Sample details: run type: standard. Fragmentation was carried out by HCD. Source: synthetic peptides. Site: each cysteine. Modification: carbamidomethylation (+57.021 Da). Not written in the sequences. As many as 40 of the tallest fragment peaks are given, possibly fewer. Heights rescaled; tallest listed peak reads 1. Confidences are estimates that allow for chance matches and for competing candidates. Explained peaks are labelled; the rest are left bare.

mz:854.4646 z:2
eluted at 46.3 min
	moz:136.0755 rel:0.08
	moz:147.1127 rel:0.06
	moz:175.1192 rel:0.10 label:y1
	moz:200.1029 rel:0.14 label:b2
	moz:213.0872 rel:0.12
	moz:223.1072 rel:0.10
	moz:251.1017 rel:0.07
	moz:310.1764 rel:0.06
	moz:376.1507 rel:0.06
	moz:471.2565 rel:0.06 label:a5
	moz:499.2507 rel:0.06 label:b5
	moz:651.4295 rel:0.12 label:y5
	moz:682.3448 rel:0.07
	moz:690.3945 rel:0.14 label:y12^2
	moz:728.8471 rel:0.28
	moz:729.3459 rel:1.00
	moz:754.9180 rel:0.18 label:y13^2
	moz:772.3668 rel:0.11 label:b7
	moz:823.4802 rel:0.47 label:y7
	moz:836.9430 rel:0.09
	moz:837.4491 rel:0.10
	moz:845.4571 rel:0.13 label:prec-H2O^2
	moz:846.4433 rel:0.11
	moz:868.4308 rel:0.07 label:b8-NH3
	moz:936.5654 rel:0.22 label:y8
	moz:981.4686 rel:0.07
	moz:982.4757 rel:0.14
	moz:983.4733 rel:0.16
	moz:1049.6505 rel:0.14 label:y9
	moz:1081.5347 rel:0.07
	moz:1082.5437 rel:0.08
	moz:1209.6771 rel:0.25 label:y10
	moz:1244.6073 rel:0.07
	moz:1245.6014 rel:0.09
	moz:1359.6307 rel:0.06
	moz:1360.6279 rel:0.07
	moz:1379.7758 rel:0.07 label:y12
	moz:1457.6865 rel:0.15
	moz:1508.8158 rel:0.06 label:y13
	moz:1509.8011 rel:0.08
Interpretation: AQEGLCLIGDHLLLR
Probability correct: 99%
Alternatives: nothing close
Modifications: only the fixed ones; Molecular formula: C74H126N22O22S; Precursor error: +0.5 ppm; Share of listed intensity explained: 42%; Bond coverage: 8 of 14; Measured neutral mass: 1706.915 Da